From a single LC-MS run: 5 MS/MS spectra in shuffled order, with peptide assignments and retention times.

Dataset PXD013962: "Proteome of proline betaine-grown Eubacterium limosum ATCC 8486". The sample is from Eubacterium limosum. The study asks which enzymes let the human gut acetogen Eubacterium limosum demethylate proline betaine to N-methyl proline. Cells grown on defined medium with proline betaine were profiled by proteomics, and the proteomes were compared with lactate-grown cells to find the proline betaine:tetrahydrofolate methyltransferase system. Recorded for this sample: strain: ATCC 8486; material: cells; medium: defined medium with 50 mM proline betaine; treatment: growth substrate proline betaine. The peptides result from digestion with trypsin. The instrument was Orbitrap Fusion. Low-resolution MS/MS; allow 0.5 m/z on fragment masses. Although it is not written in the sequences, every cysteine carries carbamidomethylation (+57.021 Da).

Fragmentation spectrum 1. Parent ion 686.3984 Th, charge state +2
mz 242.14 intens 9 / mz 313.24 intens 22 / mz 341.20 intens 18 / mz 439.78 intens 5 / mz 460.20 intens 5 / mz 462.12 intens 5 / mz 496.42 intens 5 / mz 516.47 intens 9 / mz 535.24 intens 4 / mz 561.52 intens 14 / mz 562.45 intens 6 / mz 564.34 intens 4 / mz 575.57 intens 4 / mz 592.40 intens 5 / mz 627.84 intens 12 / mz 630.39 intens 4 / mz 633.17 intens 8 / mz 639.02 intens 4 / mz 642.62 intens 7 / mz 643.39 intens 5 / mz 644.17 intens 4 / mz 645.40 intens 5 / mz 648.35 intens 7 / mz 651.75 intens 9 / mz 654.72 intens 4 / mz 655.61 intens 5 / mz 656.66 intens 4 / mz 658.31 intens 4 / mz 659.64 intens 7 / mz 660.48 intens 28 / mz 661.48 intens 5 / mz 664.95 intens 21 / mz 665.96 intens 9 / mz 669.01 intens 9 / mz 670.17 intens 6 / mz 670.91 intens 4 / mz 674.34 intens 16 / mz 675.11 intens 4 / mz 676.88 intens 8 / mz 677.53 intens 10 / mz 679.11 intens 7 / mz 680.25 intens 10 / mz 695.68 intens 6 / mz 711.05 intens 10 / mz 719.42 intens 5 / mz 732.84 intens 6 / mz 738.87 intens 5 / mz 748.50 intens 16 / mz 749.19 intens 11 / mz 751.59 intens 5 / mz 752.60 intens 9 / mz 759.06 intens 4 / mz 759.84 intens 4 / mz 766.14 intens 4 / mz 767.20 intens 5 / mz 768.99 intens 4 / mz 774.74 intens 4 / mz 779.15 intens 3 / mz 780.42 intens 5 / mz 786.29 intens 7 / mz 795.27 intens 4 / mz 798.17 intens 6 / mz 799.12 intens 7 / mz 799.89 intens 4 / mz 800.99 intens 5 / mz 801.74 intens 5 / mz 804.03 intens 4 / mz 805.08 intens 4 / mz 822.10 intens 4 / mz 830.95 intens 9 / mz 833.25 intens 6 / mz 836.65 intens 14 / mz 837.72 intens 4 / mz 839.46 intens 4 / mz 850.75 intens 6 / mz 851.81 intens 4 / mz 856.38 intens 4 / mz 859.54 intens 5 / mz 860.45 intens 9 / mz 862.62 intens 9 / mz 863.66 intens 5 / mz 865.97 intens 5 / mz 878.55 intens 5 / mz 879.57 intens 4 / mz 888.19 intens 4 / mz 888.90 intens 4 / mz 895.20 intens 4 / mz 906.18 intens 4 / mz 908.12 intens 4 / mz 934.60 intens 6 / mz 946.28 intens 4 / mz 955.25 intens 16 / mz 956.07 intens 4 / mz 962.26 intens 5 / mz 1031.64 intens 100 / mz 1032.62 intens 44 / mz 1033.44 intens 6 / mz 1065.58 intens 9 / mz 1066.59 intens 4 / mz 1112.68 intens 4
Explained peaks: {"242.14": "b3", "313.24": "a4", "341.20": "b4", "516.47": "y9++", "674.34": "y6-H2O", "677.53": "parent-H2O++", "680.25": "b7", "934.60": "y8", "1031.64": "y9", "1032.62": "y9 isotope"}
Leading candidate: LGAVPEIAVFDIK
Confidence: 99%
RT: 34.8 min

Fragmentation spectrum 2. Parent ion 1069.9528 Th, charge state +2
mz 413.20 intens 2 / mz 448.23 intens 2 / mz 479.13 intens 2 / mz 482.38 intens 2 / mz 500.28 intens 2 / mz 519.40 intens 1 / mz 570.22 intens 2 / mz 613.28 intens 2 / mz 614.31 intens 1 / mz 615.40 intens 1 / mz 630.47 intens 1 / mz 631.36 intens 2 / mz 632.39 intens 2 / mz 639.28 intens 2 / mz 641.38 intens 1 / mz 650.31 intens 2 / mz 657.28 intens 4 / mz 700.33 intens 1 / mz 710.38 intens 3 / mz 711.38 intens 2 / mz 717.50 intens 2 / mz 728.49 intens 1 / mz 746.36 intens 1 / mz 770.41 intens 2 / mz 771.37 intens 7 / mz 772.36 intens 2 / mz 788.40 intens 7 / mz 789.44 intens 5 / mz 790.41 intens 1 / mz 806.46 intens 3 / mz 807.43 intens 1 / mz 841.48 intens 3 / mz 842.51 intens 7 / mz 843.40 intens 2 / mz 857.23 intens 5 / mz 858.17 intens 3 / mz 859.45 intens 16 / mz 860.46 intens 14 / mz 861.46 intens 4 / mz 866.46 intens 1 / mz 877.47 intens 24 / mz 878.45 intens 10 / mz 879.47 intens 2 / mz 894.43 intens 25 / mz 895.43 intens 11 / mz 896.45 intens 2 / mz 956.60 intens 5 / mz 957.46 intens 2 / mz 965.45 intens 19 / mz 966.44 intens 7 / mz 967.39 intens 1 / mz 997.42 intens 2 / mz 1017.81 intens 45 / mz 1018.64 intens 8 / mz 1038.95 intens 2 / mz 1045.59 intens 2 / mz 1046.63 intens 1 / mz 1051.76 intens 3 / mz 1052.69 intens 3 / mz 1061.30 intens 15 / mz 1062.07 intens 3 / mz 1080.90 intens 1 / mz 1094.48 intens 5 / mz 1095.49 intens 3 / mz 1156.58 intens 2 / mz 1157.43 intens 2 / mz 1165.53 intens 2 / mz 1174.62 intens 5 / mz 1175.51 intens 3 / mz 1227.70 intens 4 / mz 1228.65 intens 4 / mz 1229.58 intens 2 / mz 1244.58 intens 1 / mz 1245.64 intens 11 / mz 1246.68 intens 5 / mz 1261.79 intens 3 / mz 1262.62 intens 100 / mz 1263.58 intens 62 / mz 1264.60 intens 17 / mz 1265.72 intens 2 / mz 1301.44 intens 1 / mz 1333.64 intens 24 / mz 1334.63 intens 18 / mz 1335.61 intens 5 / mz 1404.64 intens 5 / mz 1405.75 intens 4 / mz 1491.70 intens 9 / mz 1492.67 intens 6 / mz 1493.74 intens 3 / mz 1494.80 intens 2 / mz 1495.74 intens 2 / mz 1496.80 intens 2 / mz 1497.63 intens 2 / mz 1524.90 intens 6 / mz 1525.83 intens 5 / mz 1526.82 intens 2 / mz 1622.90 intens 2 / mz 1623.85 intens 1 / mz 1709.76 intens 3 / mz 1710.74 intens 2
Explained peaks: {"710.38": "y6", "788.40": "b8-H2O", "806.46": "b8", "807.43": "b8 isotope", "859.45": "b9-H2O", "877.47": "b9", "878.45": "b9 isotope", "894.43": "y8", "895.43": "y8 isotope", "965.45": "y9", "966.44": "y9 isotope", "1045.59": "b11", "1046.63": "b11 isotope", "1061.30": "parent-H2O++", "1094.48": "y10", "1095.49": "y10 isotope", "1156.58": "b12-H2O", "1174.62": "b12", "1175.51": "b12 isotope", "1227.70": "b13-H2O", "1228.65": "b13-NH3", "1229.58": "b13-NH3 isotope", "1245.64": "b13", "1246.68": "b13 isotope", "1262.62": "y12", "1263.58": "y12 isotope", "1333.64": "y13", "1334.63": "y13 isotope", "1404.64": "y14", "1405.75": "y14 isotope", "1491.70": "y15", "1492.67": "y15 isotope", "1709.76": "y17", "1710.74": "y17 isotope"}
Leading candidate: QVMASMSAAPAEAPSCACGDK
Confidence: 99%
RT: 23.7 min

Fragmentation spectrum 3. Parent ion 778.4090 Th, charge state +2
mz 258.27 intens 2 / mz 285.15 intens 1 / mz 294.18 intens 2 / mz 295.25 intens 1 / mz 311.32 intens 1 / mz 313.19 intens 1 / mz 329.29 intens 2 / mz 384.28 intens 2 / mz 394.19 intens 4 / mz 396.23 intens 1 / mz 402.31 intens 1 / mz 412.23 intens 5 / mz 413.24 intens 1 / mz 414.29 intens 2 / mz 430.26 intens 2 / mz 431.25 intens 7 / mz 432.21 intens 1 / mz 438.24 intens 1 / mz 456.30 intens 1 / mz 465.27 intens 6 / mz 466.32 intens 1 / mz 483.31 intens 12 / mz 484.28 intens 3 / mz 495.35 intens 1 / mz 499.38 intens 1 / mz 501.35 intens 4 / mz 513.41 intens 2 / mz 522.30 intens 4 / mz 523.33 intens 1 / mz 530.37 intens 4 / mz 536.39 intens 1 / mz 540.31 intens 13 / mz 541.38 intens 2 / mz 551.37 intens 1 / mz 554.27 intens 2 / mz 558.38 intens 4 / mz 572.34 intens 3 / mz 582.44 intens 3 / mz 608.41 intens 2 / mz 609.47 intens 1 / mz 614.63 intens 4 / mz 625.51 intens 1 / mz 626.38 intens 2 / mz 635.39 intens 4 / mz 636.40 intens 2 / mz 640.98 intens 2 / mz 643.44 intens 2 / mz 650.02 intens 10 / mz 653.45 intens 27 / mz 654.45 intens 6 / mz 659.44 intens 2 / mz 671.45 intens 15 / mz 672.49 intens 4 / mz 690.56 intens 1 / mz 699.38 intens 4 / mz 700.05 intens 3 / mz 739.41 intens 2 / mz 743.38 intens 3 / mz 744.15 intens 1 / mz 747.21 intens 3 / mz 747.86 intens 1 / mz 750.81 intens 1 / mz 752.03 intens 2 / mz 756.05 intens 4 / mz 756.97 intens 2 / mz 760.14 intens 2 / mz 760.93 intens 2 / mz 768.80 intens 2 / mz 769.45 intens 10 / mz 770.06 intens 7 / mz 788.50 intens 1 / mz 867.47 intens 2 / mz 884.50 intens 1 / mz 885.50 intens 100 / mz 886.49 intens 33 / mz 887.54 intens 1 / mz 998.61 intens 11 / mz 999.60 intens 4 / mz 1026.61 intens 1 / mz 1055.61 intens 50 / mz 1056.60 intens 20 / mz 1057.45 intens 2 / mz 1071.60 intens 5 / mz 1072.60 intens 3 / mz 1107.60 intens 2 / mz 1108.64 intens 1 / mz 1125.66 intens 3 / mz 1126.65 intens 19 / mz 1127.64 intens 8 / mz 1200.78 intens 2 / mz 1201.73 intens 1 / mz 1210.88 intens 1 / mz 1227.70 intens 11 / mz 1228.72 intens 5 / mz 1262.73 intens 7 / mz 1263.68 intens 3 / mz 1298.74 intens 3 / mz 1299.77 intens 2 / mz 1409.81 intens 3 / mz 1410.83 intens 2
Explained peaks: {"294.18": "y2", "329.29": "b4", "412.23": "b5-H2O", "430.26": "b5", "431.25": "y3", "432.21": "y3 isotope", "483.31": "b6-H2O", "501.35": "b6", "530.37": "y4", "540.31": "b7-H2O", "541.38": "b7-H2O isotope", "558.38": "b7", "643.44": "a8", "650.02": "y12++", "653.45": "b8-H2O", "654.45": "b8-H2O isotope", "659.44": "y5", "671.45": "b8", "672.49": "b8 isotope", "699.38": "y13++", "769.45": "parent-H2O++", "867.47": "y7-H2O", "885.50": "y7", "886.49": "y7 isotope", "998.61": "y8", "999.60": "y8 isotope", "1055.61": "y9", "1056.60": "y9 isotope", "1107.60": "b12-H2O", "1125.66": "b12", "1126.65": "y10", "1127.64": "y10 isotope", "1227.70": "y11", "1228.72": "y11 isotope", "1262.73": "b13", "1263.68": "b13 isotope", "1298.74": "y12", "1299.77": "y12 isotope", "1409.81": "b14", "1410.83": "b14 isotope"}
Leading candidate: SAVATAGLPEEVHFK
Confidence: 99%
RT: 25.8 min

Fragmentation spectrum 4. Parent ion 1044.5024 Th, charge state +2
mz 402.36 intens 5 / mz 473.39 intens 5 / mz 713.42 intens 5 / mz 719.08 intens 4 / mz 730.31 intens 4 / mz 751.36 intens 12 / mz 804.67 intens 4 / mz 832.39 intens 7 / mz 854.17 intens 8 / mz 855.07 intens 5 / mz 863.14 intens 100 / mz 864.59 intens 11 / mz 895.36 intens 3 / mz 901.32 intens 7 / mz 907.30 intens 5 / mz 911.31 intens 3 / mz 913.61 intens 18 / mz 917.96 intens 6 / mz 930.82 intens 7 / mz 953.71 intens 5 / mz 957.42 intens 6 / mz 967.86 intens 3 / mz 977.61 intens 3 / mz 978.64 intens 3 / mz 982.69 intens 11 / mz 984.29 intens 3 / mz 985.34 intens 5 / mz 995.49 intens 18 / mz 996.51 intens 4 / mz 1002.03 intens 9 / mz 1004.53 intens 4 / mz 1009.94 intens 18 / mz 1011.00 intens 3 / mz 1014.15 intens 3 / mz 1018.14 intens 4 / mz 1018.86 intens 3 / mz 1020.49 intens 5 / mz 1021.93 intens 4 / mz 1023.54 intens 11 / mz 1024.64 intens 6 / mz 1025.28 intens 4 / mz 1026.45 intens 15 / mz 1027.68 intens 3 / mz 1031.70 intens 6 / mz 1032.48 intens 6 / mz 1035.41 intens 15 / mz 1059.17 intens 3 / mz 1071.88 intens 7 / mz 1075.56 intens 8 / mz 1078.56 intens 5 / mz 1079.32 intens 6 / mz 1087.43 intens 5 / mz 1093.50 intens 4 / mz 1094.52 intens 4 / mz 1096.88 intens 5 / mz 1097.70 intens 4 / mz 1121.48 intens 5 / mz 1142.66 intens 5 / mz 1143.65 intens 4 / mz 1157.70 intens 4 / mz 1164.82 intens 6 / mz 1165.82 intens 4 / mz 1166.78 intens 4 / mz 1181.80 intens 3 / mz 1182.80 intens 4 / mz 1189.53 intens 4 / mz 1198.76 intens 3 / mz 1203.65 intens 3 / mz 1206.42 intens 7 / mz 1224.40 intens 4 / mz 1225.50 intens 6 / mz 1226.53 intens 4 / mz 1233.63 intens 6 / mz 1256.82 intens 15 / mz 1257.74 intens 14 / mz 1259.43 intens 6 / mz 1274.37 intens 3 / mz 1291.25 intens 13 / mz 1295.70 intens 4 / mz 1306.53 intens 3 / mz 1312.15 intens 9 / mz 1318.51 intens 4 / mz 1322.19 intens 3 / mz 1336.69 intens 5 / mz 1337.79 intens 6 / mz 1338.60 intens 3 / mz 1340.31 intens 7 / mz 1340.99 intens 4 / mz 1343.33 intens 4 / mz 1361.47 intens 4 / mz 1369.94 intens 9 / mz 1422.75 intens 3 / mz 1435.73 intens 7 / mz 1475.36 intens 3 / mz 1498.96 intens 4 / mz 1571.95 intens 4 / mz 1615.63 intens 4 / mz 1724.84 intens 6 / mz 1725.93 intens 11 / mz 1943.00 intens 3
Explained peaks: {"402.36": "y4", "473.39": "y5", "751.36": "y7", "832.39": "b7", "863.14": "y15++", "864.59": "y8", "913.61": "y16++", "977.61": "y9-H2O", "995.49": "y9", "996.51": "y9 isotope", "1035.41": "parent-H2O++", "1075.56": "b9-H2O", "1093.50": "b9", "1094.52": "b9 isotope", "1142.66": "y10", "1143.65": "y10 isotope", "1256.82": "y11", "1257.74": "y11 isotope", "1337.79": "b11", "1338.60": "b11 isotope", "1369.94": "y12", "1435.73": "b12-NH3", "1498.96": "y13", "1615.63": "b13", "1724.84": "y15"}
Leading candidate: DFTPEEINFMLDYAAALK
Confidence: 99%
RT: 42.9 min

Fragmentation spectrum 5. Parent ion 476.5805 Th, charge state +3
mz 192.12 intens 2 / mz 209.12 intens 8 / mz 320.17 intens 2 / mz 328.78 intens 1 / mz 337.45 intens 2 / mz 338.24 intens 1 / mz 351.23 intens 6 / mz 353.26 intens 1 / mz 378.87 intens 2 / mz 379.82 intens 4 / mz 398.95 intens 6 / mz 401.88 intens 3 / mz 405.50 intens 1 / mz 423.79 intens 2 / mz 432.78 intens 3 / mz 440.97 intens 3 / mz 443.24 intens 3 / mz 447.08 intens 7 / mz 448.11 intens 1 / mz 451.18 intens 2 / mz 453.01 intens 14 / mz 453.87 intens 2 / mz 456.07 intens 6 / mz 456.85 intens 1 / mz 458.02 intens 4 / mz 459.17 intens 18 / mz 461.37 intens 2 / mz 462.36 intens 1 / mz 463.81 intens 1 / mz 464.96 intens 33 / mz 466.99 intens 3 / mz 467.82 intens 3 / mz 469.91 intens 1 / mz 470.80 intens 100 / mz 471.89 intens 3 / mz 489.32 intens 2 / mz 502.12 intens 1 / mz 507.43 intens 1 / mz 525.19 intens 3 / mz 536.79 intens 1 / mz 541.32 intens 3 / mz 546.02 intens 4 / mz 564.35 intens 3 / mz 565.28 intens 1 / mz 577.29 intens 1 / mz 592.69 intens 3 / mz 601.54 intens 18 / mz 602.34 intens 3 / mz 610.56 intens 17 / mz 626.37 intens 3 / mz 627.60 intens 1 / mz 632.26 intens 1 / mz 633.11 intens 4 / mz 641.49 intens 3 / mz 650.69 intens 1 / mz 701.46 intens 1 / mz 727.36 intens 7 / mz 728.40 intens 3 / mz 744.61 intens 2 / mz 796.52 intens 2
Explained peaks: {"209.12": "b2", "351.23": "b6++", "432.78": "y7++", "470.80": "parent-H2O+++", "525.19": "y4", "546.02": "y9++", "564.35": "b5", "565.28": "b5 isotope", "601.54": "y10-H2O++", "610.56": "y10++", "626.37": "y5", "641.49": "b11++", "727.36": "y6", "728.40": "y6 isotope"}
Leading candidate: AHELLHTTYSQK
Confidence: 99%
RT: 18.1 min